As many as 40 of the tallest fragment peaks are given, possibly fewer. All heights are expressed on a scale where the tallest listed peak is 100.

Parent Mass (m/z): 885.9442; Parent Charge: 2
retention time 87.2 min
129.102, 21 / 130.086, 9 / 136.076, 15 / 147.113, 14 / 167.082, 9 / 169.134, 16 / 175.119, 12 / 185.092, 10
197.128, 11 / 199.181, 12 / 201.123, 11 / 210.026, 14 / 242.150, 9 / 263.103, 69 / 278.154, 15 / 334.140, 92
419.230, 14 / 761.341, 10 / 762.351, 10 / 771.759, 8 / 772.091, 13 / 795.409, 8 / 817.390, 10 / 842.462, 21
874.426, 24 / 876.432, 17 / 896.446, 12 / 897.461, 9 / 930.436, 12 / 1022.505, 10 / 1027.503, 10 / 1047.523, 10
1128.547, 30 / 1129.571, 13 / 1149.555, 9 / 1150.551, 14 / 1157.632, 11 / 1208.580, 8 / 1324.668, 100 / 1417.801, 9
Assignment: FDAIPVTMTMSSIVMK - confident
Mods: none | Calculated mass: 1769.8766 Da | Mass error: -1.5 ppm | From protein: Lysophosphatidylcholine acyltransferase 1 (LPCAT1, Q8NF37) | Protein positions: 139-154 | Organism: Homo sapiens
Interpreted peaks: 1324.67: y12 | 334.14: b3 | 263.10: b2 | 1128.55: y10 | 129.10: y1-H2O | 169.13: internal-PV-CO | 278.15: y2 | 147.11: y1 | 197.13: internal-PV | 201.12: internal-VT | 1027.50: y9 | 130.09: y1-NH3 | 795.41: y7

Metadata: The sample derives from Homo sapiens. Sample details: material: lung tissue; clinical group: lung adenocarcinoma tumor; method: nanoLC-MS/MS, Q Exactive Plus, data-dependent, label-free. Fragmentation | HCD.